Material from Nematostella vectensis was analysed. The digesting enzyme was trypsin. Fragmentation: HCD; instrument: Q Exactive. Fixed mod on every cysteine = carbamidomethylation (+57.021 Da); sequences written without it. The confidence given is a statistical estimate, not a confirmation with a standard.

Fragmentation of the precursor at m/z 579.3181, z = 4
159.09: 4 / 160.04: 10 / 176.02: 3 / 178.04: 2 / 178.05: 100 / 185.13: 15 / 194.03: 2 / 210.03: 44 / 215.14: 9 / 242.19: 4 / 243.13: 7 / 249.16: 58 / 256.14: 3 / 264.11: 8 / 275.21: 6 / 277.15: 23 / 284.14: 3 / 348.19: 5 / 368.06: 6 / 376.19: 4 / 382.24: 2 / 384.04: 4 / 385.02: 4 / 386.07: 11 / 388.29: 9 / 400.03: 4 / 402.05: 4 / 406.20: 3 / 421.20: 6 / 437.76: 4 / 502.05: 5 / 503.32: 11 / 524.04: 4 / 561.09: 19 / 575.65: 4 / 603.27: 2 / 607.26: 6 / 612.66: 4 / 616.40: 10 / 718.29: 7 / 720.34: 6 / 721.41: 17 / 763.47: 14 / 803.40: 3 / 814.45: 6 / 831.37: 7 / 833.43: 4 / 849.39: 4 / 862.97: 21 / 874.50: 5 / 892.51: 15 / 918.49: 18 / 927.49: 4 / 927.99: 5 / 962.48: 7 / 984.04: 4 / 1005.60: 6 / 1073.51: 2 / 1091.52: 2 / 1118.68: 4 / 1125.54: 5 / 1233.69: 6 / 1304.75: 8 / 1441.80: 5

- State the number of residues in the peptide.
  19 residues long.

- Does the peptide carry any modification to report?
  No, there is none to report.

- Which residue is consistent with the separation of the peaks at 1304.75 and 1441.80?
  A difference of 137.05 is observed; it matches histidine (H), residue mass 137.06.

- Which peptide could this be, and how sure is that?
  - AIYLEPWHADILEFLDLKK, 99%

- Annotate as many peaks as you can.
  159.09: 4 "imm. W" / 160.04: 10 "?" / 176.02: 3 "?" / 178.04: 2 "?" / 178.05: 100 "?" / 185.13: 15 "b2" / 194.03: 2 "?" / 210.03: 44 "?" / 215.14: 9 "?" / 242.19: 4 "?" / 243.13: 7 "?" / 249.16: 58 "?" / 256.14: 3 "?" / 264.11: 8 "?" / 275.21: 6 "y2" / 277.15: 23 "?" / 284.14: 3 "?" / 348.19: 5 "b3" / 368.06: 6 "?" / 376.19: 4 "internal FLD" / 382.24: 2 "y6^2+" / 384.04: 4 "?" / 385.02: 4 "?" / 386.07: 11 "?" / 388.29: 9 "y3" / 400.03: 4 "?" / 402.05: 4 "?" / 406.20: 3 "internal YLE" / 421.20: 6 "internal PWH" / 437.76: 4 "y7-H2O^2+" / 502.05: 5 "?" / 503.32: 11 "y4" / 524.04: 4 "?" / 561.09: 19 "?" / 575.65: 4 "y14^3+" / 603.27: 2 "?" / 607.26: 6 "internal PWHAD" / 612.66: 4 "?" / 616.40: 10 "y5" / 718.29: 7 "?" / 720.34: 6 "?" / 721.41: 17 "y12^2+" / 763.47: 14 "y6" / 803.40: 3 "?" / 814.45: 6 "y13^2+" / 831.37: 7 "?" / 833.43: 4 "?" / 849.39: 4 "?" / 862.97: 21 "y14^2+" / 874.50: 5 "y7-H2O" / 892.51: 15 "y7" / 918.49: 18 "y15-H2O^2+" / 927.49: 4 "y15^2+" / 927.99: 5 "y15^2+ 13C" / 962.48: 7 "?" / 984.04: 4 "y16^2+" / 1005.60: 6 "y8" / 1073.51: 2 "?" / 1091.52: 2 "?" / 1118.68: 4 "y9" / 1125.54: 5 "?" / 1233.69: 6 "?" / 1304.75: 8 "y11" / 1441.80: 5 "y12"

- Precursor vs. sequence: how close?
  Error in ppm: +1.0 (calculated m/z 579.3175).

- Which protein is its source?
  Ribonucleoside-diphosphate reductase (NEMVEDRAFT_v1g158066, A7RFW8), residues 308 to 326.